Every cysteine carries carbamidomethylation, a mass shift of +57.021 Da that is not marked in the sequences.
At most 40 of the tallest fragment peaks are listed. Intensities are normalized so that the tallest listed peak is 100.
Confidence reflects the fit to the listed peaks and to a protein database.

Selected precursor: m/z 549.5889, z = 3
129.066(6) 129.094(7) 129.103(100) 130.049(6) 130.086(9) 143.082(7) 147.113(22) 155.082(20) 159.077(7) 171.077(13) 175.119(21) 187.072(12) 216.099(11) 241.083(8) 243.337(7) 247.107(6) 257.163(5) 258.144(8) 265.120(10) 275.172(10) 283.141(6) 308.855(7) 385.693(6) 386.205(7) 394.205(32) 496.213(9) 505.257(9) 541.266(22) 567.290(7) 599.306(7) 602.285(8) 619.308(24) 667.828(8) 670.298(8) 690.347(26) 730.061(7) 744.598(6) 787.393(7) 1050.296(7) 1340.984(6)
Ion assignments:
129.103 y1-H2O
394.205 y7++
690.347 y6
619.308 y5
147.113 y1
541.266 b5-H2O
275.172 y2
130.086 y1-NH3
505.257 y4
602.285 y5-NH3
258.144 y2-NH3
670.298 b6-H2O
787.393 y7
386.205 y3-H2O
283.141 PAN internal
385.693 y7-NH3++
257.163 y2-H2O
Interpretation: EAKTEEDGPANTEQK
Confidence: high, 90%
Modified residues: none
Monoisotopic mass: 1645.7431 Da
Precursor mass error: +1.1 ppm
Explained intensity: 60%
Bonds covered: 6 of 14
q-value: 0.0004
Source protein: Zinc finger and SCAN domain-containing protein 18 (ZSCAN18, Q8TBC5)
Residues: 201-215
Taxon: Homo sapiens
Precursor neutral mass: 1645.745 Da

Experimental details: organism=Homo sapiens. Label-free proteomics profiled prostate tissues from prostate cancer patients across five Gleason-based grades relative to benign prostatic hyperplasia to find proteins that separate low and high grade disease. This deposit contains only the five benign prostatic hyperplasia tissues. Sample conditions: material: prostate tissue; clinical group: benign prostatic hyperplasia. Proteins were cut into peptides with trypsin. For these measurements the instrument was Q Exactive and fragmentation was done by HCD.